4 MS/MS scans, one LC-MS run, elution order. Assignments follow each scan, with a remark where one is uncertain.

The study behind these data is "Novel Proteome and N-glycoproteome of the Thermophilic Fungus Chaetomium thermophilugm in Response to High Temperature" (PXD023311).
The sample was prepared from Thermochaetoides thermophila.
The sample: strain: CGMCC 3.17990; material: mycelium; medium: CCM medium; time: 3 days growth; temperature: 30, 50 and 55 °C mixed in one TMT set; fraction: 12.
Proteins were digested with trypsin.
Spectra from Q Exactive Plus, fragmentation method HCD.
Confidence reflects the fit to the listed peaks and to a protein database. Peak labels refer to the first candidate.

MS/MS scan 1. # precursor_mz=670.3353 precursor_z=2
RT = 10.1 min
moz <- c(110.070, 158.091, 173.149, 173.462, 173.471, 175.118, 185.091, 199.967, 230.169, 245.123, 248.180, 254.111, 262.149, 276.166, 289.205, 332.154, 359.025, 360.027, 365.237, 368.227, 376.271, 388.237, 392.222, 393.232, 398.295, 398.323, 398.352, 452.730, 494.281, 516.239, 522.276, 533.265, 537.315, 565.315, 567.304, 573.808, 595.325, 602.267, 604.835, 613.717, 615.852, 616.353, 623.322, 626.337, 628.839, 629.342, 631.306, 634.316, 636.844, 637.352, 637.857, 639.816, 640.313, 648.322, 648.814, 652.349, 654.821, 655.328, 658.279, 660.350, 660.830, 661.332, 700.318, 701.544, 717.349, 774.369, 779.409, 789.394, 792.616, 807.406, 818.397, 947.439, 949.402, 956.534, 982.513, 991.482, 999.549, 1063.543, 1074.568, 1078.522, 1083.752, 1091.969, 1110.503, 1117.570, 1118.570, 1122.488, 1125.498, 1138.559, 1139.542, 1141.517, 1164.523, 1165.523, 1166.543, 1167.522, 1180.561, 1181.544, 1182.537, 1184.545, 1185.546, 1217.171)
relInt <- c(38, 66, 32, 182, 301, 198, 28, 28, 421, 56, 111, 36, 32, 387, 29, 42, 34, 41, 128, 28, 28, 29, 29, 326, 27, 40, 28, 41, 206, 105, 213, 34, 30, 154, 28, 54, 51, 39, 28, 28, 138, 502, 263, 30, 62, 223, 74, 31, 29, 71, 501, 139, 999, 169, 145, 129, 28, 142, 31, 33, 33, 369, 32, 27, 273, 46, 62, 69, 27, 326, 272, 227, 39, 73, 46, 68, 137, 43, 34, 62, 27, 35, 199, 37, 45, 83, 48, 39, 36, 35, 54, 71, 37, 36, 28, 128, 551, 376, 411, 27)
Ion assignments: 175.118 -> y1, 262.149 -> y2, 533.265 -> y5, 717.349 -> y7, 818.397 -> y8, 947.439 -> y9, 393.232 -> b1, 522.276 -> b2, 623.322 -> b3, 807.406 -> b5, 991.482 -> b7, 1078.522 -> b8, 158.091 -> y1-17, 245.123 -> y2-17, 332.154 -> y3-17, 516.239 -> y5-17, 700.318 -> y7-17, 789.394 -> b5-18, 365.237 -> a1, 494.281 -> a2, 595.325 -> a3, 779.409 -> a5, 661.332 -> precursor-18(2+), 230.169 -> tag ion
Leading candidate: [+229.1629]-YETPSPSSSR 0.90

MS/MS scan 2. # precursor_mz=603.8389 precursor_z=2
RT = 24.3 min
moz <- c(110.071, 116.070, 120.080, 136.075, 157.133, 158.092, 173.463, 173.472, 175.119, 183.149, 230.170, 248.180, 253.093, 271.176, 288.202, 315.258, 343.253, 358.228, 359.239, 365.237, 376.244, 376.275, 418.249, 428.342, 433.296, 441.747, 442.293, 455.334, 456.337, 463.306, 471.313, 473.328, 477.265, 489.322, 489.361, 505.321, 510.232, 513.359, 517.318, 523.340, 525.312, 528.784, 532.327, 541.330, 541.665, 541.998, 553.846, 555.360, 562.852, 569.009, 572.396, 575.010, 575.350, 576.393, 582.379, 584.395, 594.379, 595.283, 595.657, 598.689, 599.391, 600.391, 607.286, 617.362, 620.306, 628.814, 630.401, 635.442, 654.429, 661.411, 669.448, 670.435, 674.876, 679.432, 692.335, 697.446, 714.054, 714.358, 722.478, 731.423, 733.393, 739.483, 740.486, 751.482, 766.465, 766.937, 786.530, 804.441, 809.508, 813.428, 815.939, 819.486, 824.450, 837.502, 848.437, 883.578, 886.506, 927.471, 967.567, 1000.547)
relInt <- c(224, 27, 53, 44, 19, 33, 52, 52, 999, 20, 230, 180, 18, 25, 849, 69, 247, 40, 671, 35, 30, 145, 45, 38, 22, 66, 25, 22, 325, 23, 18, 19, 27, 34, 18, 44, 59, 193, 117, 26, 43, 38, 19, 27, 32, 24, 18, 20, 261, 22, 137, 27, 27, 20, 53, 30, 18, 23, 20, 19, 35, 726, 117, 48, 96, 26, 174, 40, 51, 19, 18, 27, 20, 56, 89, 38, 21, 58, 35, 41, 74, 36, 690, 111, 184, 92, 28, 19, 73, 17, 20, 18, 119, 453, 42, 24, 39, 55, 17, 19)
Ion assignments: no assignments
Leading candidate: none found

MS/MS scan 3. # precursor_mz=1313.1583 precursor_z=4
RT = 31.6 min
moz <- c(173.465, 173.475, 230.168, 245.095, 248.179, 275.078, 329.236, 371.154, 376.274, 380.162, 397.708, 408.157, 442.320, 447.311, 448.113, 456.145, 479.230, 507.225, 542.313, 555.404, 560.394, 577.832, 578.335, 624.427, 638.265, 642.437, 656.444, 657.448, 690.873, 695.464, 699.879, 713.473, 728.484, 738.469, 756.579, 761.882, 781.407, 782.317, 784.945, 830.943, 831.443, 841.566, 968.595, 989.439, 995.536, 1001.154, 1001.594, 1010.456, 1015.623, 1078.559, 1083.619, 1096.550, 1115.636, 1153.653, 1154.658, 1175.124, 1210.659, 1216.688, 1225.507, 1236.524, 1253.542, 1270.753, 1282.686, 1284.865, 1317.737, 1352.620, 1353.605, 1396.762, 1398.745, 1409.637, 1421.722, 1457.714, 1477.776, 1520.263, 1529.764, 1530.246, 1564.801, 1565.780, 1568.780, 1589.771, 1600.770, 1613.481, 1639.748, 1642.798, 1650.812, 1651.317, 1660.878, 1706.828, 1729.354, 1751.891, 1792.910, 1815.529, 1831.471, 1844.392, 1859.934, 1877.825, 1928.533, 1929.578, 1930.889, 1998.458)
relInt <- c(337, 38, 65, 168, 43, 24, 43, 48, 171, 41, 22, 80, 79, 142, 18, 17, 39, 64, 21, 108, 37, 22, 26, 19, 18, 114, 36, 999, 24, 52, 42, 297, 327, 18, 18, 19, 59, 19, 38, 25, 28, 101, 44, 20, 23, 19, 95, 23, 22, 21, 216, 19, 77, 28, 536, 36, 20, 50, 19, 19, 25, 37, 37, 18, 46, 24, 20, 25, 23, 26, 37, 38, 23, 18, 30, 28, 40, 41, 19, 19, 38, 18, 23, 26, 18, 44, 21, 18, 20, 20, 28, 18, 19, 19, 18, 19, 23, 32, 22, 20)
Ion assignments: no assignments
Leading candidate: no reliable match

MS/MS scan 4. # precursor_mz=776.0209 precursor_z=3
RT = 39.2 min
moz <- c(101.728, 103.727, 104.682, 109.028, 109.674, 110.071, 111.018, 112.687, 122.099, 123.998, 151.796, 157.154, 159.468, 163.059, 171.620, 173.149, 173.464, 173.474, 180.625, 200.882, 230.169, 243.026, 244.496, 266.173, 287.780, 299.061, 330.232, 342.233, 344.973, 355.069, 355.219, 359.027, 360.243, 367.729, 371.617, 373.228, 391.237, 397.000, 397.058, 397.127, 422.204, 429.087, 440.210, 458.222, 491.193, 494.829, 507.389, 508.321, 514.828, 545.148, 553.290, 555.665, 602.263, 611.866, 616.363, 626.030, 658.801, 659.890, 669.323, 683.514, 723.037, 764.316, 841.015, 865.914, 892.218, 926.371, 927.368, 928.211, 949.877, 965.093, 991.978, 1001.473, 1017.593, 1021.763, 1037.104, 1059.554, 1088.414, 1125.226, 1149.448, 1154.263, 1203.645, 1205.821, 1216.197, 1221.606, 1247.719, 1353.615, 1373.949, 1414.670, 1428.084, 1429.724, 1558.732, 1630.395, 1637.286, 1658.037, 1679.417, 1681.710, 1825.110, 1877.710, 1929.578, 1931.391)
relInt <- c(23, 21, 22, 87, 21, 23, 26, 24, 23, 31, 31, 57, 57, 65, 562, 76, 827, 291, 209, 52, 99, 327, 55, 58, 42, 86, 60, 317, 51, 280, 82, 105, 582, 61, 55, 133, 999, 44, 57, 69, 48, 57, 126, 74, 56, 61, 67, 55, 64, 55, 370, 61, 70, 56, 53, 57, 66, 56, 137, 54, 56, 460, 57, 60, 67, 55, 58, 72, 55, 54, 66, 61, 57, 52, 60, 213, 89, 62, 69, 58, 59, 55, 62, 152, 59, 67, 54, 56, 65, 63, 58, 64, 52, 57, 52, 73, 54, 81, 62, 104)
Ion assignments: no assignments
Leading candidate: none found